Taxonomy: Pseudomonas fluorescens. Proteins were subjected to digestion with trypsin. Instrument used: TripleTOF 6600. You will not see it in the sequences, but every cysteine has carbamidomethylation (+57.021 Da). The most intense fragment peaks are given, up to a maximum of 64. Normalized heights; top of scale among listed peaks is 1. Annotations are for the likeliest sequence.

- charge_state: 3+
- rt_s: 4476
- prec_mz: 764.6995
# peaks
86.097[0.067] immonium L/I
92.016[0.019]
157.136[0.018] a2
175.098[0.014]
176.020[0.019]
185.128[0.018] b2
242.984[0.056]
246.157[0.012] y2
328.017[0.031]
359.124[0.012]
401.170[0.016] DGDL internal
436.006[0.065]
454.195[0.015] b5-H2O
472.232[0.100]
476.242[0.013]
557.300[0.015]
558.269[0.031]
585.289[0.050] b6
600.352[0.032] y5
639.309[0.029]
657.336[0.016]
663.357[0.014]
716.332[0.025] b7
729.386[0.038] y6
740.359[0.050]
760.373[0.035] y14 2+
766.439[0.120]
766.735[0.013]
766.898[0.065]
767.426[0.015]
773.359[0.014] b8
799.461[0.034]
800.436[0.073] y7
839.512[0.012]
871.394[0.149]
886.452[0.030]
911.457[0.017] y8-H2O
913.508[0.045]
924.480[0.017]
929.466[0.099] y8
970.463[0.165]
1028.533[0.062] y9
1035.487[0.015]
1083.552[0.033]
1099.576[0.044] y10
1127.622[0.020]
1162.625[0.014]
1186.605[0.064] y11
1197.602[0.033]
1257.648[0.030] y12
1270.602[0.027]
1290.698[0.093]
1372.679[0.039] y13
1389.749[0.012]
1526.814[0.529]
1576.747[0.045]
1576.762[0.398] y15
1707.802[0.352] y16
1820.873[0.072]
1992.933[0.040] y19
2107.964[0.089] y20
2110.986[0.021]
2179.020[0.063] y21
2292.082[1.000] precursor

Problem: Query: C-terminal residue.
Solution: R (arginine).

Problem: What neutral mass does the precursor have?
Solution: 2291.077 Da; that is (m/z − 1.00728) times 3.

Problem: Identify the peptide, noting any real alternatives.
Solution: IADGDLMGFDASAVEAEKPEAR 99%

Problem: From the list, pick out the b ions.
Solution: b2, b6, b7 and b8.

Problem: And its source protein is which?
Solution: ATP-dependent RNA helicase RhlE (rhlE_1, A0A0D0TUM7), residues 372 to 393 (other genes whose proteins hold it: 1).

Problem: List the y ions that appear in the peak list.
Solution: y2, y5, y6, y7, y8, y9, y10, y11, y12, y13, y14, y15, y16, y19, y20 and y21.

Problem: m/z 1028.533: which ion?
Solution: The peak at m/z 1028.533 is assigned to y9, which represents the last 9 residues (VEAEKPEAR), charge 1+.